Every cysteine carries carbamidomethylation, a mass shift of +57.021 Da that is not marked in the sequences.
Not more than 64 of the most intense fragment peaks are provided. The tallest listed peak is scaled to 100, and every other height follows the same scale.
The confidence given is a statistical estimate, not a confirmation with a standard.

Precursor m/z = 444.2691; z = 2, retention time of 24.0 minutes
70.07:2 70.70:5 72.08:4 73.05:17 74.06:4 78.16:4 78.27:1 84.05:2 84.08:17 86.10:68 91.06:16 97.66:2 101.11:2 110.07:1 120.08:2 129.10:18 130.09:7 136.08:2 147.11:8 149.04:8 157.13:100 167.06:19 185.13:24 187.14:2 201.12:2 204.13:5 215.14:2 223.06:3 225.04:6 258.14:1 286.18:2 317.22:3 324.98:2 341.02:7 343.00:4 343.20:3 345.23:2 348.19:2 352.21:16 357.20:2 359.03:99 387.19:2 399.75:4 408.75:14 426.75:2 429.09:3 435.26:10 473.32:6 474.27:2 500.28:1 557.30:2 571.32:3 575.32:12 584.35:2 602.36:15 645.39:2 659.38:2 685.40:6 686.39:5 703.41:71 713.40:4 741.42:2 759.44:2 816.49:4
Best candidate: ALTERLGK
Confidence in the match: 0.99
Not ruled out: none
PTMs: none | Elemental formula: C38H70N12O12 | Intensity explained: 64% | Observed mass: 886.524 Da | Order not fixed by the main ion series: none
Peak assignments:
  74.06 imm T
  84.05 imm E-H2O
  84.08 imm K-NH3
  86.10 imm L/I
  101.11 imm K
  129.10 y(1)-H2O
  130.09 y(1)-NH3
  147.11 y(1)
  157.13 a(2)
  185.13 b(2)
  187.14 int LT-CO
  204.13 y(2)
  215.14 int LT
  286.18 b(3)
  317.22 y(3)
  343.20 y(6)-H2O++
  352.21 y(6)++
  399.75 y(7)-H2O++
  408.75 y(7)++
  435.26 prec-H2O++
  473.32 y(4)
  500.28 int LTER
  571.32 b(5)
  584.35 y(5)-H2O
  602.36 y(5)
  685.40 y(6)-H2O
  686.39 y(6)-NH3
  703.41 y(6)
  741.42 b(7)
  816.49 y(7)

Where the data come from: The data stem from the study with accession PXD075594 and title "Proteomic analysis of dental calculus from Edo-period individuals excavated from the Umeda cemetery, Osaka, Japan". Recorded for this sample: organism: Homo sapiens; material: dental calculus (archaeological). Proteins were subjected to digestion with trypsin. Precursors were fragmented using HCD; instrument: Q Exactive Plus.